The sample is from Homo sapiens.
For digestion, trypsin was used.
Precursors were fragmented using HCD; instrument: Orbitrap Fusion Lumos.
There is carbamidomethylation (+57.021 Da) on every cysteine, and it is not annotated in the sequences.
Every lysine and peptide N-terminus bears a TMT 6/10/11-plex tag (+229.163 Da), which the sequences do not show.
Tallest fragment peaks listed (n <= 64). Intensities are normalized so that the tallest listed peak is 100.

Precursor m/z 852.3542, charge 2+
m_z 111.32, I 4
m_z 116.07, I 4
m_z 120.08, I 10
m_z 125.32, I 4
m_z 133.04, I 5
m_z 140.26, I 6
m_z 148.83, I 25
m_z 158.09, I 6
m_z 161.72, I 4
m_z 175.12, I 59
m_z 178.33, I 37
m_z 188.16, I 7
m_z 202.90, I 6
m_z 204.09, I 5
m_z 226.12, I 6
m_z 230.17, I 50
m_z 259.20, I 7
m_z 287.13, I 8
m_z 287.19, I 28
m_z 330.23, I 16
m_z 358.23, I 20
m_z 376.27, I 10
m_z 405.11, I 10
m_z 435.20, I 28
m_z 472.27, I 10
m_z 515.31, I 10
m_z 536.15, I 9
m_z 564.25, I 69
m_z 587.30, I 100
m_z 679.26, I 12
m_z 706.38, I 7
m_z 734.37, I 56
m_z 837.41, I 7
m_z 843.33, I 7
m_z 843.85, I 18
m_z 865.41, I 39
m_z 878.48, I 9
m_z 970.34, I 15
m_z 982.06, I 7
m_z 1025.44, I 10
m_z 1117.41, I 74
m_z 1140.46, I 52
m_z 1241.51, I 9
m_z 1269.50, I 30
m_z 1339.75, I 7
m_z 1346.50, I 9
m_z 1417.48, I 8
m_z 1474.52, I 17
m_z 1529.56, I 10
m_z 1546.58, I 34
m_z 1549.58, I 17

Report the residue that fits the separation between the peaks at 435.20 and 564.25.
The interval measures 129.05 and matches glutamate (E), residue mass 129.04.

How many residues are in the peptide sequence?
A total of 12 residues.

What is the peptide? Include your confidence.
GANDFMCDEMER - 99%

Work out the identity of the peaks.
587.30 (b_4), 1117.41 (y_8), 564.25 (y_4), 175.12 (y_1), 734.37 (b_5), 1140.46 (b_8), 230.17 (cleaved tag), 865.41 (b_6), 1269.50 (b_9), 435.20 (y_3), 287.19 (b_1), 358.23 (b_2), 843.85 (prec-NH3 2+), 330.23 (a_2), 970.34 (y_7), 679.26 (y_5), 472.27 (b_3), 1025.44 (b_7), 120.08 (imm. F), 405.11 (internal-CDE), 1241.51 (a_9), 536.15 (internal-MCDE), 1346.50 (y_10), 287.13 (y_2-NH3), 837.41 (a_6), 259.20 (a_1), 158.09 (y_1-NH3), 133.04 (imm. C(cam))

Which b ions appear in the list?
b1, b2, b3, b4, b5, b6, b7, b8 and b9.

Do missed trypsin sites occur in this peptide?
None present.

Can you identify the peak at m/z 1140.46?
m/z 1140.46 corresponds to b_8, i.e. the first 8 residues (GANDFMCD), charge 1+.

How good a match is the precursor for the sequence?
The theoretical value, m/z 852.3549, yields a relative error of -0.8 ppm.